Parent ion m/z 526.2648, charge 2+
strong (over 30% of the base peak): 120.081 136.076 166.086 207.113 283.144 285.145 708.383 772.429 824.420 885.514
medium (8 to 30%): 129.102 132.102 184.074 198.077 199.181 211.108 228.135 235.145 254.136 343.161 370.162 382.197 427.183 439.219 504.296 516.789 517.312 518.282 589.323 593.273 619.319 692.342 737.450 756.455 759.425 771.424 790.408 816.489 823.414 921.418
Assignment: FYGPQVNNI
Estimated confidence: strong, 90%
PTMs: none
Monoisotopic mass: 1050.5134 Da
Mass error: +1.5 ppm
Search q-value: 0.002
From protein: Actin nucleation-promoting factor WASL (WASL, O00401)
Order not shown by the fragments: F1-Q5
Assignments: imm. Y at 136.076; imm. F at 120.081; a2 at 283.144; b6 at 692.342; y1 at 132.102; y2-H2O at 228.135; b5 at 593.273; y3-NH3 at 343.161

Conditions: Sample organism: Homo sapiens. Sample details: material: primary tumor tissue (colon); clinical group: mucinous adenocarcinoma; extract: HLA class I peptides (W6/32 immunoprecipitation). Protease: none. Run on Orbitrap Ascend.